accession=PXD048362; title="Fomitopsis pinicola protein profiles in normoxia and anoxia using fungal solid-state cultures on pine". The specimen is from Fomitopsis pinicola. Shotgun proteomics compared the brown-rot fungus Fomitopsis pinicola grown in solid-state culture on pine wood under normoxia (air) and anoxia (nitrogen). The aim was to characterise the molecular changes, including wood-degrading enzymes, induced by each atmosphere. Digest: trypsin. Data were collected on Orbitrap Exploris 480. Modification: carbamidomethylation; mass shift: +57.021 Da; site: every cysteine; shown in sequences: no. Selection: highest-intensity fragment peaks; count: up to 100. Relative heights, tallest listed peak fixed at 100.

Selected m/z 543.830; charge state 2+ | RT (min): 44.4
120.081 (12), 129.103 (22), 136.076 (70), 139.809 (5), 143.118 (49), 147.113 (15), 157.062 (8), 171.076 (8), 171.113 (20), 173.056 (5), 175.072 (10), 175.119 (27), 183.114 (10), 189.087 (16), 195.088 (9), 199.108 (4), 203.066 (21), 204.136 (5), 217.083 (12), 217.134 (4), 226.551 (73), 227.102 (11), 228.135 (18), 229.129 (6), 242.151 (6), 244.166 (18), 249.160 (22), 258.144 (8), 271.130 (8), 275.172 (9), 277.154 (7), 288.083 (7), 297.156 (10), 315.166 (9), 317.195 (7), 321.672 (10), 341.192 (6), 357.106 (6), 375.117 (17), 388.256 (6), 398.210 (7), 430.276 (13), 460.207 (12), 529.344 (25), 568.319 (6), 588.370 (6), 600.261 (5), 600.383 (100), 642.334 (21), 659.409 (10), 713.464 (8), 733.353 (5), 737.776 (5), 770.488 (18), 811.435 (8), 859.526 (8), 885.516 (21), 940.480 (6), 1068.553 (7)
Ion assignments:
m/z 129.103: y1-H2O
m/z 147.113: y1
m/z 228.135: b2
m/z 258.144: y2-NH3
m/z 275.172: y2
m/z 297.156: b3-H2O
m/z 315.166: b3
m/z 388.256: y3
m/z 588.370: y5
m/z 659.409: y6
m/z 859.526: y8
Interpretation: LNSLATVIQK
ID confidence: 0.90
Also possible: none close
Modifications: none | Monoisotopic mass: 1085.6445 Da | Backbone bonds with an ion: 7 of 9 | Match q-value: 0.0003
Probably mixed in: SDDGIAVIAAR, 2+, precursor 544.29. Ions: y1 175.119, b2 203.066, y3 317.195, b4 375.117, y4 430.276, y5 529.344, y6 600.383, y7 713.464, y8 770.488, y9 885.516